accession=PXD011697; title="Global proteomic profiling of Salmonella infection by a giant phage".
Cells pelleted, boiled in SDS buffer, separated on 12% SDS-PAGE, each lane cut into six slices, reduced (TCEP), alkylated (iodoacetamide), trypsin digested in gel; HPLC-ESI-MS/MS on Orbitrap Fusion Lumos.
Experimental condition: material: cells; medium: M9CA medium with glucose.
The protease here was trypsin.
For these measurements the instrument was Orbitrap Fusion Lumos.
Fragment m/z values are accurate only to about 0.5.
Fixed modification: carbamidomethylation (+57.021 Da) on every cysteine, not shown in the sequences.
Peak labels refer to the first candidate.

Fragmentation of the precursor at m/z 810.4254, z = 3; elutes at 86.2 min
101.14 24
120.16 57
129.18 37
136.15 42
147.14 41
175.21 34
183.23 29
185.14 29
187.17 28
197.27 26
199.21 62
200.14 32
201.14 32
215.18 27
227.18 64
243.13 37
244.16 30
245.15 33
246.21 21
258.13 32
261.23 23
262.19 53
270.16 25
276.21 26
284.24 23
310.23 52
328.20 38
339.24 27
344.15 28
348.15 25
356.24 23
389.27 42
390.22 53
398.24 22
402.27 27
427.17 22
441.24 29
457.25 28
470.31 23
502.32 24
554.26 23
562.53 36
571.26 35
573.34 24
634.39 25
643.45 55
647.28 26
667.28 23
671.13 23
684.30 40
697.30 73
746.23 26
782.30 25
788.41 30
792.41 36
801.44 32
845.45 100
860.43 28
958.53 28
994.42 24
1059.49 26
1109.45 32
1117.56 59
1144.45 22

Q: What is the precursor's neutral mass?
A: Take the m/z, subtract 1.00728, multiply what remains by 3, and you get 2428.254 Da.

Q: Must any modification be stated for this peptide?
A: None to report.

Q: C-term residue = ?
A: That is lysine (K).

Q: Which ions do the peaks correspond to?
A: b2++ 101.14; y1 147.14; b2 201.14; y2 276.21; y3 389.27; b4 457.25; y4 502.32; b5-NH3 554.26; b5 571.26; y5 573.34; y12-H2O++ 634.39; y12++ 643.45; b6-NH3 667.28; b6 684.30; y7 788.41; y8 845.45; y9 958.53; y10 1059.49; b10 1144.45

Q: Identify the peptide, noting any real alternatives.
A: LSQQNITMDLPETLGSQAILEK
Probability correct: 0.99